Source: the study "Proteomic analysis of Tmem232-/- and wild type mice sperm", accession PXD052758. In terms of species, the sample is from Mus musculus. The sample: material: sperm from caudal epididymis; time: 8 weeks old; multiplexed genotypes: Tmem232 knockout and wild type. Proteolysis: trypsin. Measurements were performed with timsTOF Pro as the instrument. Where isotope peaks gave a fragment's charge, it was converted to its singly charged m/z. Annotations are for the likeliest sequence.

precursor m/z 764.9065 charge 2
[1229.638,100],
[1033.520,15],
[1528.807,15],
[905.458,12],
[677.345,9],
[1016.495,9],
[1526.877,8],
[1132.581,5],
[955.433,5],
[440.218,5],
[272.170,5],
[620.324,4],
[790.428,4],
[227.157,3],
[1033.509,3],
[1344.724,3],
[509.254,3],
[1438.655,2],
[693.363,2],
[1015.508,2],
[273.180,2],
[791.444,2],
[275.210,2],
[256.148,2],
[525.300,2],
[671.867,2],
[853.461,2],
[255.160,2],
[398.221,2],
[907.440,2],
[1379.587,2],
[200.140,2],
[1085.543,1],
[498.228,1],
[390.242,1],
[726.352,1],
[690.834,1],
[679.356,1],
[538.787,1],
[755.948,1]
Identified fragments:
275.210	y2 +KK
390.242	y3 +D
620.324	y5 +TE
677.345	y6 +G
790.428	y7 +L
905.458	y8 +D
1033.520	y9 +Q
1132.581	y10 +V
1229.638	y11 +P
671.867	y12^2 +L
1015.508	y9-H2O
1016.495	y9-NH3
1528.807	prec
Assignment: WLPVQDLGTEDKK
Confidence: 0.99
Modifications: none; Precursor error: +3.4 ppm; Share of listed intensity explained: 73%; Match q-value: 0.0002; Protein match: Signal peptidase complex subunit 1 (Spcs1, Q9D958); Taxon: Mus musculus; Residues whose order the peaks leave open: T9-E10